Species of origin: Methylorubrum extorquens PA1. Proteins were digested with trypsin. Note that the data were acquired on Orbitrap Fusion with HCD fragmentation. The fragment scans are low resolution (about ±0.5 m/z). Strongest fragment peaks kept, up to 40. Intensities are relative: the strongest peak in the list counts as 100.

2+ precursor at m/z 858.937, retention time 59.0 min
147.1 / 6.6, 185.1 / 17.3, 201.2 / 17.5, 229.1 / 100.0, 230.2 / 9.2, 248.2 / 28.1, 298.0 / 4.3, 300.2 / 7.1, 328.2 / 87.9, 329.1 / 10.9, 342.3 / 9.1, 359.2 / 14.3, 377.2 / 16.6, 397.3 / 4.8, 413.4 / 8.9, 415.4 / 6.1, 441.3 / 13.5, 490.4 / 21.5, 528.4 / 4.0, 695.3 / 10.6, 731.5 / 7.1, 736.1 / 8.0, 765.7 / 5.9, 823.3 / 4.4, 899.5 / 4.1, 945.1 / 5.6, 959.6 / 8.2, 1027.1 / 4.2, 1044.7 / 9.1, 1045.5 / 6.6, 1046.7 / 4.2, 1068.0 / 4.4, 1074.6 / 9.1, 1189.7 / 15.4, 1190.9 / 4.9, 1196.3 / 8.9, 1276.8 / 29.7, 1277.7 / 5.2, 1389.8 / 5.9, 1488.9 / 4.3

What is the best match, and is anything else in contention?
VEVISDDGGNQLLETK
Conf.: confident
Alternatives: none

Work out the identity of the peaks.
147.1 -> y1, 201.2 -> a2, 229.1 -> b2, 248.2 -> y2, 300.2 -> a3, 328.2 -> b3, 359.2 -> y3-18, 377.2 -> y3, 413.4 -> a4, 441.3 -> b4, 490.4 -> y4, 528.4 -> b5, 695.3 -> y13^2, 731.5 -> y6, 736.1 -> y14-18^2, 959.6 -> y9, 1074.6 -> y10, 1189.7 -> y11, 1276.8 -> y12, 1277.7 -> y12 13C, 1389.8 -> y13, 1488.9 -> y14

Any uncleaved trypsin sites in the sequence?
There are none.